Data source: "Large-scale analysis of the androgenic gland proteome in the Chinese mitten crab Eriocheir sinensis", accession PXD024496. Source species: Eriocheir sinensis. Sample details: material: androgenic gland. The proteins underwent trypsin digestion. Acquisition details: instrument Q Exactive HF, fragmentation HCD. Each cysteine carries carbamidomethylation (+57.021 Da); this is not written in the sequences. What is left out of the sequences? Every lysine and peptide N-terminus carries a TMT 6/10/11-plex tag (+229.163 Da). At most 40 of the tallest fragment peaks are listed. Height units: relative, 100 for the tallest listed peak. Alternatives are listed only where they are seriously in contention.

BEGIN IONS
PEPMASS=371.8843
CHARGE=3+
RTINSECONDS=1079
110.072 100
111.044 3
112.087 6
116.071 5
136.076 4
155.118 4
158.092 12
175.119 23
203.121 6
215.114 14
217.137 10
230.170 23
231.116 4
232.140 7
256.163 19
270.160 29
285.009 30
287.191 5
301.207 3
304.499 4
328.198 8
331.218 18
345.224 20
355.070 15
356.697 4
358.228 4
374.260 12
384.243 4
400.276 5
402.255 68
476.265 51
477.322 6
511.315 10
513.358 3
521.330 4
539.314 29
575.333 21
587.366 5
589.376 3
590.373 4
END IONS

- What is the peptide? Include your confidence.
  TAHVMLGR, probability 0.99

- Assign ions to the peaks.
  y1 (175.119); y2 (232.140); y3 (345.224); y4 (476.265); y5 (575.333); y6 2+ (356.697); b1 (331.218); b2 (402.255); b3 (539.314); b3 2+ (270.160); y1-NH3 (158.092); y2-NH3 (215.114); y3-NH3 (328.198); b2-H2O (384.243); a2 (374.260); a3 (511.315); internal-VM-CO (203.121); internal-VM (231.116); H immonium (110.072); R-NH3 immonium (112.087); tag ion (230.170)

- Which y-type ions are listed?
  y1, y2, y3, y4, y5 and y6.